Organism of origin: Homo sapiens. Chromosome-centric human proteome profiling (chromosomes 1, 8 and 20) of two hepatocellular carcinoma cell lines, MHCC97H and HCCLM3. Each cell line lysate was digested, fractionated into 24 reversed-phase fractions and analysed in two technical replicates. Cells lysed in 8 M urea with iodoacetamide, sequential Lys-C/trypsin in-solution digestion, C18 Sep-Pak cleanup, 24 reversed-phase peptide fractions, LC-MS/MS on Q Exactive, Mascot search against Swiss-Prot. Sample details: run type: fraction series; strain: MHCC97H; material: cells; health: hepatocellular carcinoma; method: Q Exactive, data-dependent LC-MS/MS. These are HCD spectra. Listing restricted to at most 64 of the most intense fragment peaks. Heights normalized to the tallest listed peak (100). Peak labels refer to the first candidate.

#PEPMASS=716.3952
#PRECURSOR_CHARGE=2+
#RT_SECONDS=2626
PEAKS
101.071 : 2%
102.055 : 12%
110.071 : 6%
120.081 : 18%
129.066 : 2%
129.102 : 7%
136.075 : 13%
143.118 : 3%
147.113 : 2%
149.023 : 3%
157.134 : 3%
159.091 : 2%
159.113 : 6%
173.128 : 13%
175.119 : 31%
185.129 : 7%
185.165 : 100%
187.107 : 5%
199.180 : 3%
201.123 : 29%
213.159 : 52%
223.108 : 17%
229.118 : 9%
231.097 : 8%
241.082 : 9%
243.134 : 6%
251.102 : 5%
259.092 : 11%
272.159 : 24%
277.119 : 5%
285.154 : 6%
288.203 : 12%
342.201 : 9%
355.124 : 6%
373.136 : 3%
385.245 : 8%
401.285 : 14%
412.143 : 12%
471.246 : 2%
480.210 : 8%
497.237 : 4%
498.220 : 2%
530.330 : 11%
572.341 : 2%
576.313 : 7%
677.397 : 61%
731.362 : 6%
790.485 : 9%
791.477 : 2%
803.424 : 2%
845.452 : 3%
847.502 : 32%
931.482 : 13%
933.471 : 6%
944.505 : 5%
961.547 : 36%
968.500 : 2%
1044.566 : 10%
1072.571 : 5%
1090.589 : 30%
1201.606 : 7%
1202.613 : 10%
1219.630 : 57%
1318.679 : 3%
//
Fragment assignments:
| m/z | ion |
|---|---|
| 175.119 | y1+ +R |
| 288.203 | y2+ +L |
| 401.285 | y3+ +L |
| 530.330 | y4+ +E |
| 677.397 | y5+ +F |
| 790.485 | y6+ +I |
| 847.502 | y7+ +G |
| 961.547 | y8+ +N |
| 1090.589 | y9+ +E |
| 1219.630 | y10+ +E |
| 213.159 | b2+ +LV |
| 342.201 | b3+ +E |
| 471.246 | b4+ +E |
| 1072.571 | y9-H2O+ |
| 1202.613 | y10-NH3+ |
| 185.165 | a2+ |
| 201.123 | internal VE-CO |
| 229.118 | internal VE |
| 231.097 | internal EE-CO |
| 241.082 | internal EE-H2O |
| 243.134 | internal EL |
| 259.092 | internal EE |
| 277.119 | internal FE |
| 285.154 | internal NGI |
| 355.124 | internal EEN-H2O |
| 373.136 | internal EEN |
| 102.055 | imm. E |
| 120.081 | imm. F |
Best candidate: LVEENGIFELLR
Probability: 99%
Next best: none
Formula: C65H106N16O20 | Precursor mass error: -0.8 ppm | Share of listed intensity explained: 72% | Backbone bonds with an ion: 10 of 11 | Protein: Plakophilin-3 (PKP3, Q9Y446) | Protein positions: 399-410 | Species: Homo sapiens | Measured neutral mass: 1430.776 Da | Order not fixed by the main ion series: L1-V2